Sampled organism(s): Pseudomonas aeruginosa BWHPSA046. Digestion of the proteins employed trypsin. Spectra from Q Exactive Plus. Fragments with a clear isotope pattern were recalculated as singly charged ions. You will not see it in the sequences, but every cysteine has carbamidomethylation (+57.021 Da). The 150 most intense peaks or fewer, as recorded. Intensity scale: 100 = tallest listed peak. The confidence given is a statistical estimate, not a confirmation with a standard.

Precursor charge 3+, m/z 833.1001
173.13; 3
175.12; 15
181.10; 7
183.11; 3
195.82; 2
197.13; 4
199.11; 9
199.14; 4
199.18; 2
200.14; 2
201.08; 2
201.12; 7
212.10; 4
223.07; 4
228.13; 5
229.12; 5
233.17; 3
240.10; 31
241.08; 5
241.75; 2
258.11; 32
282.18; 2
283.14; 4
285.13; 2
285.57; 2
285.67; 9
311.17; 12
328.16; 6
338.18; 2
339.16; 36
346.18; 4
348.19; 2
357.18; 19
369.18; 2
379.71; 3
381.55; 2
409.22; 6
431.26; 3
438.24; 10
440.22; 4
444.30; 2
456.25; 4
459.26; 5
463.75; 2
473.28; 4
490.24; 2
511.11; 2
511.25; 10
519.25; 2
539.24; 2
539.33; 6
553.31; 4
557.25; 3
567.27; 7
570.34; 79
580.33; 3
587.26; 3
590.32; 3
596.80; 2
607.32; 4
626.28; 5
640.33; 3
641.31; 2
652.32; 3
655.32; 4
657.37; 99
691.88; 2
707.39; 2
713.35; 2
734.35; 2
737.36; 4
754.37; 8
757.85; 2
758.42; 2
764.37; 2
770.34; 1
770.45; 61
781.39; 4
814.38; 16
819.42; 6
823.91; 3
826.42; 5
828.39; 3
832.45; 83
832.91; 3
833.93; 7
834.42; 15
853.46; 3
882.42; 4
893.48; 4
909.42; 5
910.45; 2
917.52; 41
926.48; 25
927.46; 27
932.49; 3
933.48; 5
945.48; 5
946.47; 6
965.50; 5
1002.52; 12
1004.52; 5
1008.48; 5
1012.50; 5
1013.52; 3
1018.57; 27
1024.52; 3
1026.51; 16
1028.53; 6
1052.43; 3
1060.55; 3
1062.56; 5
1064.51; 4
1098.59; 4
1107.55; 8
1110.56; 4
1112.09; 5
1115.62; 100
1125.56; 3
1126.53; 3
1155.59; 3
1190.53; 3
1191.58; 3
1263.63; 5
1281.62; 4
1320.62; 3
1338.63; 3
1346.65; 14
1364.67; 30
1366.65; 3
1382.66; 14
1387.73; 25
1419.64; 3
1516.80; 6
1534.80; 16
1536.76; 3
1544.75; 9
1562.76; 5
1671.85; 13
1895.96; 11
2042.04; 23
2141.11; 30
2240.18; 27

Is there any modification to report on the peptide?
No.

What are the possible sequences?
EQVVEQLHFGGGTPTFLSPGQLR, confident

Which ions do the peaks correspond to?
1115.62  y10
657.37  y6
570.34  y5
770.45  y7
917.52  y8
339.16  b3-18
258.11  b2
240.10  b2-18
1364.67  b13-18
2141.11  y20
1018.57  y9
2240.18  y21
1387.73  y14
2042.04  y19
357.18  b3
1534.80  y15
175.12  y1
1382.66  b13
1671.85  y16
1895.96  y18-17
438.24  b4-18
199.11  int TP
285.67  y5^2
567.27  b5-18
201.12  int LS
181.10  int TP-18
946.47  b8-17
1516.80  y15-18
328.16  int PTF-18
228.13  int QV
1562.76  b15-18
1062.56  y20-17^2
945.48  b8-18
241.08  b2-17
1112.09  y21-17^2
826.42  b7
229.12  int VE
346.18  int PTF
553.31  y5-17
473.28  y4
283.14  int PGQ
1110.56  b9
1098.59  y10-17
456.25  b4
1281.62  b12
199.14  int VV
183.11  int LS-18
173.13  int LS-28
200.14  int QV-28
348.19  int FLS
713.35  b6
285.13  int HF

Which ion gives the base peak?
You are looking at y10 at m/z 1115.62, which corresponds to the last 10 residues (PTFLSPGQLR), charge 1+.